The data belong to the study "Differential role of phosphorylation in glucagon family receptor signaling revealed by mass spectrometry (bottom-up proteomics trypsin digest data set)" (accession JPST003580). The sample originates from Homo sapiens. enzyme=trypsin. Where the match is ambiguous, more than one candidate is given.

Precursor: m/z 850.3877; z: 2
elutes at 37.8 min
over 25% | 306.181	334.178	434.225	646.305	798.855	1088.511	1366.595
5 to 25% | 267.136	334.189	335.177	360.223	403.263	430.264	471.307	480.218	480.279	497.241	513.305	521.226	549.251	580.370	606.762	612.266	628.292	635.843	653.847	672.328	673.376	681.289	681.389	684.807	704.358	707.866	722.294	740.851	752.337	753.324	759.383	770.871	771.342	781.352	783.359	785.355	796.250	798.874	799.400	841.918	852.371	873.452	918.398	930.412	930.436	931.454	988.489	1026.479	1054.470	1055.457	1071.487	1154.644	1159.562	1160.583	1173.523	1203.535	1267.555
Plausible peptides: {"(+57.02)-YIYDSAFHPDTGEK": "70%"}
Assignments:
m/z 306.181: a(2)
m/z 334.178: b(2)
m/z 434.225: y(4)
m/z 497.241: b(3)
m/z 549.251: y(5)
m/z 612.266: b(4)
m/z 628.292: y(6)-H2O
m/z 646.305: y(6)
m/z 681.289: b(5)-H2O
m/z 752.337: b(6)-H2O
m/z 783.359: y(7)
m/z 930.436: y(8)
m/z 1054.470: b(8)
m/z 1071.487: y(10)-NH3
m/z 1088.511: y(10)
m/z 1203.535: y(11)
m/z 1366.595: y(12)